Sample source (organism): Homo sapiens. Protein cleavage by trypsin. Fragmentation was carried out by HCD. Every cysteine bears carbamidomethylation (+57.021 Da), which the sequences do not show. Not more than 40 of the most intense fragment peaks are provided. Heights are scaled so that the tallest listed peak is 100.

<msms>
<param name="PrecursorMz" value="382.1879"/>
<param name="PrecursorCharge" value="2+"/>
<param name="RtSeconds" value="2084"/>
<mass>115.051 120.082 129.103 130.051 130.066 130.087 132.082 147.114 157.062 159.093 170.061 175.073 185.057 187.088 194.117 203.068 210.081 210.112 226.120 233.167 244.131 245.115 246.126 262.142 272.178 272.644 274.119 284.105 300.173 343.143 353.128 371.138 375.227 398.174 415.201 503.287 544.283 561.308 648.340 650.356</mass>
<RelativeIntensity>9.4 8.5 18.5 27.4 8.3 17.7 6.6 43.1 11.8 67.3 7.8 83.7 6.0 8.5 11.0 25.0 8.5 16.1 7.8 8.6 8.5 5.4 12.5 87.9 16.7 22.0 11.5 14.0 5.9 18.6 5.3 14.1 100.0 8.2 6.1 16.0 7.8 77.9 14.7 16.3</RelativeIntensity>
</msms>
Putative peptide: DSWLDK
Certainty: 65%
Next best: DSWIDK (prob. 30%)
Neutral mass: 762.361 Da
Identified fragments (best match):
129.103 → y1-H2O+
130.087 → y1-NH3+
147.114 → y1+
159.093 → immonium W
175.073 → a2+
185.057 → b2-H2O+
203.068 → b2+
244.131 → y2-H2O+
245.115 → y2-NH3+
246.126 → int SW-CO
262.142 → y2+
272.178 → int WL-CO
272.644 → y4-NH3++
274.119 → int SW
300.173 → int WL
371.138 → b3-H2O+
375.227 → y3+
415.201 → int WLD
544.283 → y4-NH3+
561.308 → y4+
648.340 → y5+